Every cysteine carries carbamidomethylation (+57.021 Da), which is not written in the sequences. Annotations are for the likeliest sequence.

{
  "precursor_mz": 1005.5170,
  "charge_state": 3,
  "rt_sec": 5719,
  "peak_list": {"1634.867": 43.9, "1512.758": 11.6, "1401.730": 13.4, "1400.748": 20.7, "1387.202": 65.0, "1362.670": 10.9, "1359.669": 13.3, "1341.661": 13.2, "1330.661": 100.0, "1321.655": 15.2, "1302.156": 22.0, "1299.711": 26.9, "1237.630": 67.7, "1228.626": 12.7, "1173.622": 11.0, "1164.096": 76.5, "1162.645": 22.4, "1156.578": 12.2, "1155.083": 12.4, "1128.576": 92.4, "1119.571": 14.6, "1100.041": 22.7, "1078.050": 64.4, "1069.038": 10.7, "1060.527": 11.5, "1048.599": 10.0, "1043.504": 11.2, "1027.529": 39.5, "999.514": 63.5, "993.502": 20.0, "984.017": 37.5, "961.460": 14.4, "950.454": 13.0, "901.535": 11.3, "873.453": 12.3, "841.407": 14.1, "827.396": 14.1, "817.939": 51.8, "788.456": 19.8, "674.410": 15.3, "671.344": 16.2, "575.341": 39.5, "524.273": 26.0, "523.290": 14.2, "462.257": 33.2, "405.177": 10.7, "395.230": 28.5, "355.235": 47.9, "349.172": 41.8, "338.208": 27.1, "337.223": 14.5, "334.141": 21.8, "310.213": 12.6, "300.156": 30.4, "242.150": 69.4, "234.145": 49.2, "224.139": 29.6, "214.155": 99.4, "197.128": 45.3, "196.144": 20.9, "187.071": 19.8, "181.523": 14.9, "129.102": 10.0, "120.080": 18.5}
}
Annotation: y2 at 234.15 | y3 at 349.17 | y4 at 462.26 | y5 at 575.34 | y6 at 674.41 | y7 at 788.46 | y8 at 901.54 | y9 at 1048.60 | y10 at 1162.65 | y11 at 1299.71 | y12 at 1400.75 | y14 at 1634.87 | y14^2 at 817.94 | y17^2 at 984.02 | y18^2 at 1027.53 | y19^2 at 1078.05 | y20^2 at 1128.58 | y21^2 at 1164.10 | y22^2 at 1237.63 | y23^2 at 1302.16 | y24^2 at 1330.66 | y25^2 at 1387.20 | b2 at 242.15 | b3 at 355.24 | y1-H2O at 129.10 | y15-NH3^2 at 873.45 | y19-H2O^2 at 1069.04 | y20-H2O^2 at 1119.57 | y21-H2O^2 at 1155.08 | y22-H2O^2 at 1228.63 | y24-H2O^2 at 1321.66 | b2-H2O at 224.14 | b3-H2O at 337.22 | b3-NH3 at 338.21 | b4-NH3 at 395.23 | b5-H2O at 523.29 | b5-NH3 at 524.27 | b6-NH3 at 671.34 | b13-H2O at 1362.67 | a2 at 214.16 | p-H2O^3 at 999.51 | internal GE at 187.07 | internal IGE at 300.16 | internal GEF at 334.14 | internal GEFA at 405.18 | immonium F at 120.08
Putative peptide: QLIGEFATTSGFQPHTHNFLNVLIDSK
Reliability: 0.99
Elemental formula: C137H208N36O41
Calculated mass: 3013.5298 Da
Matched intensity: 85%

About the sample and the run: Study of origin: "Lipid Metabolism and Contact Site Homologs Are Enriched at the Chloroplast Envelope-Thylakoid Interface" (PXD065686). Sampled organism(s): Lathyrus oleraceus. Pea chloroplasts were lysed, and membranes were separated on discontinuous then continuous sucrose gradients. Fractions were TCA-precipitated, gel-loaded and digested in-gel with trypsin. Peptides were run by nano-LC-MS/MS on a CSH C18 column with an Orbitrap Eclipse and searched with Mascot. Protease used: trypsin. MS/MS acquired on Orbitrap Eclipse.